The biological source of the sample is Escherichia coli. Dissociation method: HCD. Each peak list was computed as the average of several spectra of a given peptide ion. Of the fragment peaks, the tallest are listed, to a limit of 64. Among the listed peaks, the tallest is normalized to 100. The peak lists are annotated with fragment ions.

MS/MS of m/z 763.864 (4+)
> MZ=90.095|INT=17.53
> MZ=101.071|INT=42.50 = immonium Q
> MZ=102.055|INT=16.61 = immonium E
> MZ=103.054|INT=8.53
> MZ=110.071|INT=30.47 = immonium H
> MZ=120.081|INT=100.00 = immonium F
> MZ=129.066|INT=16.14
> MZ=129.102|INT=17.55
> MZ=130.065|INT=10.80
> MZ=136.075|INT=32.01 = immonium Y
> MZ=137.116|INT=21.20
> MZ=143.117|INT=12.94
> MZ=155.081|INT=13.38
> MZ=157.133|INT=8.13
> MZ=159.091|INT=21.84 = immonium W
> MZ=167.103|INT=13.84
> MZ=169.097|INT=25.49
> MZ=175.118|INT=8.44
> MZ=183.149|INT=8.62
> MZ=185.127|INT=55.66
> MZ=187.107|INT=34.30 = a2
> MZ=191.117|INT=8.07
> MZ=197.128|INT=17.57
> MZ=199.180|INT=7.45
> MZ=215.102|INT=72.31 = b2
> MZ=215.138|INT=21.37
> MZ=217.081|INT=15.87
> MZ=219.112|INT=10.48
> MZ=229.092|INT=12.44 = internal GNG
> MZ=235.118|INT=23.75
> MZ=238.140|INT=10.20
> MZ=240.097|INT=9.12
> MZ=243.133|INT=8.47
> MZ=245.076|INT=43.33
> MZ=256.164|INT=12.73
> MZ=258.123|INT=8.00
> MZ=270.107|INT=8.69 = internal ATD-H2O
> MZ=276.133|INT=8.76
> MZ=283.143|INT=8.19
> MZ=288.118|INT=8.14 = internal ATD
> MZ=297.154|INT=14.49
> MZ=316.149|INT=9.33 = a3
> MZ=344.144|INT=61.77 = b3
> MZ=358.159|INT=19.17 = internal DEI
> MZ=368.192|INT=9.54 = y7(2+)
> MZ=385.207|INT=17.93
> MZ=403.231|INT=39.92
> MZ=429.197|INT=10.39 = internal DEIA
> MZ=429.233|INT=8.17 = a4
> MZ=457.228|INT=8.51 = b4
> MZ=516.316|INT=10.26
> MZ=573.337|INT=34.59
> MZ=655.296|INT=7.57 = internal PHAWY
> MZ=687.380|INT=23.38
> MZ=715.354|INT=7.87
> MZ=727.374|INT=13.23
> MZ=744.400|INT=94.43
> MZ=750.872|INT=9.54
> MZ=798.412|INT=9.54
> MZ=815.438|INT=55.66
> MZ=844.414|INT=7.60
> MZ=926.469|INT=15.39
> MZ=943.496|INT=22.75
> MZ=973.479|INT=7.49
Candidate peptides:
  VDEIATDVDK[+0.9840]TPHAWYF[+0.9840]QQAGNGIFAR[+0.9840]: 0.25
  VDEIATDVDK[+0.9840]TPHAWYF[+0.9840]QQAGN[+0.9840]GIFAR: 0.20
  VDEIATDVDK[+0.9840]TPHAWYF[+0.9840]Q[+0.9840]QAGNGIFAR: 0.05
  VDEIATDVDK[+0.9840]TPHAWYF[+0.9840]QQ[+0.9840]AGNGIFAR: 0.05
The fragments leave the site open.